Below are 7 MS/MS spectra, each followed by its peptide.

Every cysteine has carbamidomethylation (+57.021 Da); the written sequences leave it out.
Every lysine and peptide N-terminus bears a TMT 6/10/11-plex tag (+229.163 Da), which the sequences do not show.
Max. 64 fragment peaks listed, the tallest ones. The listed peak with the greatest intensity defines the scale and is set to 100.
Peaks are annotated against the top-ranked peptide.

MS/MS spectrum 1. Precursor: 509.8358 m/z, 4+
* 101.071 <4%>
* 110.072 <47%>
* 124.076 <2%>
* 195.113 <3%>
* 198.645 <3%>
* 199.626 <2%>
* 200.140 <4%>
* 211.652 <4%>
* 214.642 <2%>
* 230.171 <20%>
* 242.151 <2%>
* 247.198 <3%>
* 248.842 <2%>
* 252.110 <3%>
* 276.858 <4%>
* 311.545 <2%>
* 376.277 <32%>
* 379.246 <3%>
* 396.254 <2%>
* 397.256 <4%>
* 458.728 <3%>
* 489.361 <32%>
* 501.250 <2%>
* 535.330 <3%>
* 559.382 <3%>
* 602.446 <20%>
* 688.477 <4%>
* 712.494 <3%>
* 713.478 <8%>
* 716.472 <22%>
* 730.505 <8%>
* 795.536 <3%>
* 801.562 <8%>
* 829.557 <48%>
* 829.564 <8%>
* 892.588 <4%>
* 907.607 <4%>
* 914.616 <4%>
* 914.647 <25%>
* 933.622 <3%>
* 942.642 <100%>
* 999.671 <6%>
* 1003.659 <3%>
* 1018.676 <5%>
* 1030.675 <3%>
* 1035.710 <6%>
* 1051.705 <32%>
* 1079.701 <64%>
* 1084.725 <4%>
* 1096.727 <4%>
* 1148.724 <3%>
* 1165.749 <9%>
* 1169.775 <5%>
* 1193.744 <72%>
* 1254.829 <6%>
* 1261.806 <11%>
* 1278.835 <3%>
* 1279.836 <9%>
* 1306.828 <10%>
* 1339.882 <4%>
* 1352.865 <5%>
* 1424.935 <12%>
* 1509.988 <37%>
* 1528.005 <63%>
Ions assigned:
m/z 376.28: y1 +K
m/z 489.36: y2 +L
m/z 602.45: y3 +L
m/z 730.51: y4 +Q
m/z 716.47: b2 +KE
m/z 829.56: b3 +L
m/z 942.64: b4 +L
m/z 1079.70: b5 +H
m/z 1193.74: b6 +N
m/z 1306.83: b7 +I
m/z 712.49: y4-H2O
m/z 713.48: y4-NH3
m/z 688.48: a2
m/z 801.56: a3
m/z 914.65: a4
m/z 1051.71: a5
m/z 1165.75: a6
m/z 1278.84: a7
m/z 242.15: int(IQ)
m/z 252.11: int(HN)
m/z 101.07: Imm-Q
m/z 110.07: Imm-H
m/z 230.17: whole tag
Call: KELLHNIQLLK (confident, 99%)

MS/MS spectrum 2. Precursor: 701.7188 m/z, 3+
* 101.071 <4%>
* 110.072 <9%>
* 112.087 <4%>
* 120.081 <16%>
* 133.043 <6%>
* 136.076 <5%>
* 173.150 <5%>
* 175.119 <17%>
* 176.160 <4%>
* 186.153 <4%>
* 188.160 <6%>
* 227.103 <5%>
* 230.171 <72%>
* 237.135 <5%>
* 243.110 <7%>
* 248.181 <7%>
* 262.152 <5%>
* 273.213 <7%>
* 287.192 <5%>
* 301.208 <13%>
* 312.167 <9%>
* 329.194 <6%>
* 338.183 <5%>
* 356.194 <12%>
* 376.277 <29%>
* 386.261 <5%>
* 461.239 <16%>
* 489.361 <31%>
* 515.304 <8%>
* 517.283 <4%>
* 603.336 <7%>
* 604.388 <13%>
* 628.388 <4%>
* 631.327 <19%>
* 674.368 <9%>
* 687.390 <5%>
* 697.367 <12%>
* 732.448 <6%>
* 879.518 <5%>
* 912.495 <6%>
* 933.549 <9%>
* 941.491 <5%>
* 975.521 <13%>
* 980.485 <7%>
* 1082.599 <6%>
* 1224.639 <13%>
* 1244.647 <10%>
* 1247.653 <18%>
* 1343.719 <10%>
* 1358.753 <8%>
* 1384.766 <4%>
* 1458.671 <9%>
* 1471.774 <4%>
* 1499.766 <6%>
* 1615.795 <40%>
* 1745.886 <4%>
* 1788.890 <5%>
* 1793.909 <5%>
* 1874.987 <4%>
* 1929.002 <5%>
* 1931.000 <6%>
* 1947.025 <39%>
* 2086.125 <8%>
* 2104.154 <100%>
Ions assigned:
m/z 376.28: y1 +K
m/z 489.36: y2 +L
m/z 604.39: y3 +D
m/z 732.45: y4 +Q
m/z 879.52: y5 +F
m/z 301.21: b1 +A
m/z 461.24: b2 +C
m/z 1224.64: b9
m/z 1499.77: b11 +FQ
m/z 697.37: b4-NH3
m/z 980.49: b7-NH3
m/z 273.21: a1
m/z 1471.77: a11
m/z 101.07: Imm-Q
m/z 112.09: Imm-R-NH3
m/z 120.08: Imm-F
m/z 133.04: Imm-C(cam)
m/z 230.17: whole tag
Call: ACPRPEGLNFQDLK (confident, 99%)

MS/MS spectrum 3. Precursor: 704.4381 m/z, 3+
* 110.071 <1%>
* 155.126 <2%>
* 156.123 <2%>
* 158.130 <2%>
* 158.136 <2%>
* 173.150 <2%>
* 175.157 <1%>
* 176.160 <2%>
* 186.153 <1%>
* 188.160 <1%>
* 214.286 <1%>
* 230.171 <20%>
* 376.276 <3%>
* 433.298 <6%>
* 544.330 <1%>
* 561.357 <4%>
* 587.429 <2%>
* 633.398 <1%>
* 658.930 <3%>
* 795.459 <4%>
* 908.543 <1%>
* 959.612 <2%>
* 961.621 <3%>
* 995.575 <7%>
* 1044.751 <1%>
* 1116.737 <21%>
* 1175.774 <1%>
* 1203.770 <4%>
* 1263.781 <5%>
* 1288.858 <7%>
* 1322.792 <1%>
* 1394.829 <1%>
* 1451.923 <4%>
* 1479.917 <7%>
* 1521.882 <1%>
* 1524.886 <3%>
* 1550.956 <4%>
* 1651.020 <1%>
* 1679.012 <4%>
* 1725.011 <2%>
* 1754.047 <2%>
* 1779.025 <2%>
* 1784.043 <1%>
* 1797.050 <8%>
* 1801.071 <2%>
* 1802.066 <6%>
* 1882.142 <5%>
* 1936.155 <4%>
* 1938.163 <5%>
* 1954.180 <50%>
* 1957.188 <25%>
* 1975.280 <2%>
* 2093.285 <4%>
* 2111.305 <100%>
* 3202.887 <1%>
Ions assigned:
m/z 376.28: y1 +K
m/z 433.30: y2 +G
m/z 561.36: y3 +Q
m/z 795.46: y5 +YA
m/z 908.54: y6 +L
m/z 995.58: y7 +S
m/z 1524.89: y10 +GKD
m/z 587.43: b1 +K
m/z 1116.74: b4 +GKD
m/z 1203.77: b5 +S
m/z 658.93: b6++ +L
m/z 1479.92: b7 +Y
m/z 1550.96: b8 +A
m/z 1679.01: b9 +Q
m/z 544.33: y3-NH3
m/z 1175.77: a5
m/z 1451.92: a7
m/z 1651.02: a9
m/z 2111.31: precursor
m/z 230.17: whole tag
Call: KGKDSLYAQGK (confident, 99%)

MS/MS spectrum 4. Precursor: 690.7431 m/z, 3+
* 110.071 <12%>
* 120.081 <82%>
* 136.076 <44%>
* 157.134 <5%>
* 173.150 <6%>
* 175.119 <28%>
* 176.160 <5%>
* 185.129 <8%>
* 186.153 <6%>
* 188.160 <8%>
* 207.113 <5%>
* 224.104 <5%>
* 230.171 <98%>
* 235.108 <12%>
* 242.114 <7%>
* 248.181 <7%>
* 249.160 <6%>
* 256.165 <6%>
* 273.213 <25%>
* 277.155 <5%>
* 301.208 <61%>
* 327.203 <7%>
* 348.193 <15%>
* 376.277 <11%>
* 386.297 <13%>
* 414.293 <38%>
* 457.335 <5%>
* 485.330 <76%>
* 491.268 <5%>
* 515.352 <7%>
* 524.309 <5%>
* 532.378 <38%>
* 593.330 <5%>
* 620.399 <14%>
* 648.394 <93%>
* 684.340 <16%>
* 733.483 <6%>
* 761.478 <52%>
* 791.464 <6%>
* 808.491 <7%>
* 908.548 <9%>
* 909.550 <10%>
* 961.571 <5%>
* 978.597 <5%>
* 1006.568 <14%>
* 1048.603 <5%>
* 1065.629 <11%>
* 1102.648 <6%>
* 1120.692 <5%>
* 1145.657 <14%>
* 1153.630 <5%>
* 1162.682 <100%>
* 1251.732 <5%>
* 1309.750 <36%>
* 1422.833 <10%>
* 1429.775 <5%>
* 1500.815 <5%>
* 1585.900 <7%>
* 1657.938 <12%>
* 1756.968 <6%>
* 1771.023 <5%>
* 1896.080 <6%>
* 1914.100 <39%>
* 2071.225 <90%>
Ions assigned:
m/z 175.12: y1 +R
m/z 532.38: y2 +K
m/z 808.49: y4 +FE
m/z 978.60: y6 +GL
m/z 1065.63: y7 +S
m/z 1162.68: y8 +P
m/z 1309.75: y9 +F
m/z 1422.83: y10 +L
m/z 1585.90: y11 +Y
m/z 301.21: b1 +A
m/z 414.29: b2 +I
m/z 485.33: b3 +A
m/z 648.39: b4 +Y
m/z 761.48: b5 +L
m/z 908.55: b6 +F
m/z 515.35: y2-NH3
m/z 791.46: y4-NH3
m/z 961.57: y6-NH3
m/z 1048.60: y7-NH3
m/z 524.31: y7-H2O++
m/z 1145.66: y8-NH3
m/z 273.21: a1
m/z 386.30: a2
m/z 457.34: a3
m/z 620.40: a4
m/z 733.48: a5
m/z 157.13: int(IA-CO)
m/z 185.13: int(IA)
m/z 207.11: int(AY-CO)
m/z 224.10: int(PSG-H2O)
m/z 235.11: int(AY)
m/z 242.11: int(PSG)
m/z 249.16: int(YL-CO)
m/z 277.16: int(YL)
m/z 348.19: int(IAY)
m/z 120.08: Imm-F
m/z 136.08: Imm-Y
m/z 230.17: whole tag
Call: AIAYLFPSGLFEKR (confident, 99%)

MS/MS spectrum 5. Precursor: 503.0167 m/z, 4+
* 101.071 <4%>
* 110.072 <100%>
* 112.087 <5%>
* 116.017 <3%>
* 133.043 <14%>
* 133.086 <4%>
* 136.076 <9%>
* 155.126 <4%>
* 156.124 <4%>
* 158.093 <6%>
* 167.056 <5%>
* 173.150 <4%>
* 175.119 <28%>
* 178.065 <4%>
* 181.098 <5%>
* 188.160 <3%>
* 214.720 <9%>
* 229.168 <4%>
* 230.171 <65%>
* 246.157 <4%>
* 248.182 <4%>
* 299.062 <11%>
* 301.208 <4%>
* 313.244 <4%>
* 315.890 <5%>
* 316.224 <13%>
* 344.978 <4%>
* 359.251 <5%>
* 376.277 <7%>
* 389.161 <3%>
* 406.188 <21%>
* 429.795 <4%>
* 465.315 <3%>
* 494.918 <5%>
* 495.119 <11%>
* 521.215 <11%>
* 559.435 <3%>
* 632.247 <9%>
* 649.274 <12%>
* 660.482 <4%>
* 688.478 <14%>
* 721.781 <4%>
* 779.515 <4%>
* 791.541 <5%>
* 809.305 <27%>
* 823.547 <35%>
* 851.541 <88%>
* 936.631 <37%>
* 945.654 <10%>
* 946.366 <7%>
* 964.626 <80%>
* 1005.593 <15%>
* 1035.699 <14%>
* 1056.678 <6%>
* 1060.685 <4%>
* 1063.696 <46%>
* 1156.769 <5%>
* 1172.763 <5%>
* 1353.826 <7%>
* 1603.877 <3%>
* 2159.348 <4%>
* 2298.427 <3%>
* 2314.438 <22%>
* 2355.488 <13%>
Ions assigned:
m/z 175.12: y1 +R
m/z 246.16: y2 +A
m/z 406.19: y3 +C
m/z 521.22: y4 +D
m/z 649.27: y5 +Q
m/z 809.31: y6 +C
m/z 946.37: y7 +H
m/z 688.48: b2 +KT
m/z 851.54: b3 +Y
m/z 964.63: b4 +I
m/z 1063.70: b5 +V
m/z 1603.88: b9
m/z 158.09: y1-NH3
m/z 389.16: y3-NH3
m/z 632.25: y5-NH3
m/z 559.44: a1
m/z 660.48: a2
m/z 823.55: a3
m/z 936.63: a4
m/z 1035.70: a5
m/z 101.07: Imm-Q
m/z 110.07: Imm-H
m/z 112.09: Imm-R-NH3
m/z 133.04: Imm-C(cam)
m/z 136.08: Imm-Y
m/z 230.17: whole tag
Call: KTYIVHCQDCAR (confident, 99%)

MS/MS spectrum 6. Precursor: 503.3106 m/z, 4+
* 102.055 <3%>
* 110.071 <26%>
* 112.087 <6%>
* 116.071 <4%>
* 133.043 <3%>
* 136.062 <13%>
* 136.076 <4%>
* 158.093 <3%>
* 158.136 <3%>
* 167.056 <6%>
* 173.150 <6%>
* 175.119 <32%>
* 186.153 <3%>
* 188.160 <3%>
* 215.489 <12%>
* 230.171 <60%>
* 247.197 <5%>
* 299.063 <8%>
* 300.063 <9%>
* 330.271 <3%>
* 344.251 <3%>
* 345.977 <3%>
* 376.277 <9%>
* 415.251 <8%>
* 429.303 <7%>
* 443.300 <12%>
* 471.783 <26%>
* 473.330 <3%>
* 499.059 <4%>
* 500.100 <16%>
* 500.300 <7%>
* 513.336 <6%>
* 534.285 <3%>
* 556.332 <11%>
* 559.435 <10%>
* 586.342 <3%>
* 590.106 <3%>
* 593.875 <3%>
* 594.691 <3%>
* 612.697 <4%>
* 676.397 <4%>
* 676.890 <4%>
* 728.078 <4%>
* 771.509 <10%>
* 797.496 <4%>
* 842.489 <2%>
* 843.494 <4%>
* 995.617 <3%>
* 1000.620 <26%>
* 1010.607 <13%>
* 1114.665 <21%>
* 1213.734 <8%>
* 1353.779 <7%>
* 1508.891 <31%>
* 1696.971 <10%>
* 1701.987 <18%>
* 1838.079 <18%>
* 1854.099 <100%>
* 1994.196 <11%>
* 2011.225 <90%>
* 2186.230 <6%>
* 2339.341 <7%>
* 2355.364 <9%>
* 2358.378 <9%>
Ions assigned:
m/z 175.12: y1 +R
m/z 797.50: y4 +HKQ
m/z 1010.61: y6 +NV
m/z 443.30: b4++
m/z 1000.62: b5 +D
m/z 1114.67: b6 +N
m/z 1213.73: b7 +V
m/z 158.09: y1-NH3
m/z 559.44: a1
m/z 499.06: precursor-NH3++++
m/z 110.07: Imm-H
m/z 112.09: Imm-R-NH3
m/z 230.17: whole tag
Call: KQGLDNVHKQR (confident, 98%)

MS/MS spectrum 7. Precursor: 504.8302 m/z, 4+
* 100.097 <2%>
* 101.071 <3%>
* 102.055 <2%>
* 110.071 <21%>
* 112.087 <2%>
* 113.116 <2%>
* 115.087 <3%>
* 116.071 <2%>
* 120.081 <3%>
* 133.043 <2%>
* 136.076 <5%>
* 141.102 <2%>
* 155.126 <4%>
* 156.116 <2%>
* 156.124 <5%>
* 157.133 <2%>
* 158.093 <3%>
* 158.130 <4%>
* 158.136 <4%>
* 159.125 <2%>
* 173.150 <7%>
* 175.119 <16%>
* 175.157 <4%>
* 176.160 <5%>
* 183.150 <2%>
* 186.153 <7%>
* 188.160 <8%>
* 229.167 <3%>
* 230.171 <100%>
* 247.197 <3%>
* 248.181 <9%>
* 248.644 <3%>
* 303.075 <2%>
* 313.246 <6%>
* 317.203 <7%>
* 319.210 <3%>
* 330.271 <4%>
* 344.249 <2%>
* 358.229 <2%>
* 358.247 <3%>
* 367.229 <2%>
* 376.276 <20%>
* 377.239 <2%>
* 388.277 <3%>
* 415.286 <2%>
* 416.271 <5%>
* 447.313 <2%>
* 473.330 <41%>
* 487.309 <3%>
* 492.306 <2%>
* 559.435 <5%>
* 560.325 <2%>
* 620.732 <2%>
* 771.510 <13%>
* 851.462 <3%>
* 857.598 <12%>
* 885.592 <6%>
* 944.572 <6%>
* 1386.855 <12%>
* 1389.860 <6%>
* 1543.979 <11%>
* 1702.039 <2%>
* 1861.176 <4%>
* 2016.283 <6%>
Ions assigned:
m/z 376.28: y1 +K
m/z 473.33: y2 +P
m/z 358.25: b2++ +KQ
m/z 885.59: b4 +GI
m/z 1543.98: b8
m/z 559.44: a1
m/z 857.60: a4
m/z 101.07: Imm-Q
m/z 230.17: whole tag
Call: KQGIVKSDPK (probable, 90%)

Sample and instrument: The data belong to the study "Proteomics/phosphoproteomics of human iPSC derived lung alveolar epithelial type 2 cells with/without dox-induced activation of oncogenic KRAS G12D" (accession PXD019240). The sample is from Homo sapiens. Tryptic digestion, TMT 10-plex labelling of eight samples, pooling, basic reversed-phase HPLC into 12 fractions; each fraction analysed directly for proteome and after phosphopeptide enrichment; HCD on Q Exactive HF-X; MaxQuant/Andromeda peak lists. Proteolytic enzyme: trypsin. The instrument in this experiment was Q Exactive HF-X. Fragment peaks have been charge-reduced to 1+ wherever their charge could be determined.